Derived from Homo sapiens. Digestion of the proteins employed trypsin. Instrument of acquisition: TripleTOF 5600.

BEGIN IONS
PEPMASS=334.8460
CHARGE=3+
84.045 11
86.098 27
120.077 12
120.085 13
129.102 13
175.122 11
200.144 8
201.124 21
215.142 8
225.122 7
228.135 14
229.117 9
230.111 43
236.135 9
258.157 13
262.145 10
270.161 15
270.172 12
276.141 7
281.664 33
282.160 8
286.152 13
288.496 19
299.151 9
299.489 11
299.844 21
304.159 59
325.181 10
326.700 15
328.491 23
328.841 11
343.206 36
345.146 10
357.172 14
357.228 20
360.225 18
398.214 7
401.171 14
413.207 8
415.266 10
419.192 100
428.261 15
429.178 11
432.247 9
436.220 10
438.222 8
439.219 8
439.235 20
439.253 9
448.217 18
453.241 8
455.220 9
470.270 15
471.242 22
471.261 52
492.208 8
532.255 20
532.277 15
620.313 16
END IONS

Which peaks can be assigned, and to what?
{"y3": 419.19, "y2": 304.16, "b4": 471.26, "b2": 230.11, "b3": 343.21, "imm(L/I)": 86.10, "y4": 532.28, "y3-18": 401.17, "y2-18": 286.15, "imm(E-18)": 84.05, "y1": 175.12, "precursor-18^3": 328.84, "b3-18": 325.18, "b4-18": 453.24}

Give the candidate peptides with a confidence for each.
TQLQLDER, 95%